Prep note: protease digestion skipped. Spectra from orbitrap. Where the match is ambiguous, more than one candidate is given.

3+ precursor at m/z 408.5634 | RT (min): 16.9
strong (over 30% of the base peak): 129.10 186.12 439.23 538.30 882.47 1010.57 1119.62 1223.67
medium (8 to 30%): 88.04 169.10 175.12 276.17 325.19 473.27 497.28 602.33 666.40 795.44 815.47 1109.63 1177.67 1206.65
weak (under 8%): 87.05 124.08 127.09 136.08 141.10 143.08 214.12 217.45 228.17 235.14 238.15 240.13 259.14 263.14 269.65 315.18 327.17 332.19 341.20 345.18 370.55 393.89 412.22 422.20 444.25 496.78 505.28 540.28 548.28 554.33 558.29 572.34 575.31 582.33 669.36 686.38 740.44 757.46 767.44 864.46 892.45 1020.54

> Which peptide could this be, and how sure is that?
NVKSEKVYTR, probability 99%

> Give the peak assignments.
y1 175.12 | y2 276.17 | y3 439.23 | y4 538.30 | y4++ 269.65 | y5 666.40 | y6 795.44 | y7 882.47 | y8 1010.57 | y9 1109.63 | y9+++ 370.55 | b2 214.12 | b5 558.29 | b6 686.38 | y2-NH3 259.14 | y3-NH3 422.20 | y7-H2O 864.46 | y8-H2O++ 496.78 | y8-NH3++ 497.28 | b3-NH3 325.19 | b4-NH3 412.22 | b5-H2O 540.28 | b6-NH3 669.36 | b7-H2O 767.44 | a1 87.05 | a2 186.12 | parent 1223.67 | int(VK) 228.17 | int(VY-CO) 235.14 | int(VY) 263.14 | int(KSE-H2O) 327.17 | int(KSE) 345.18 | int(VKSE) 444.25 | int(KSEK) 473.27 | imm. Y 136.08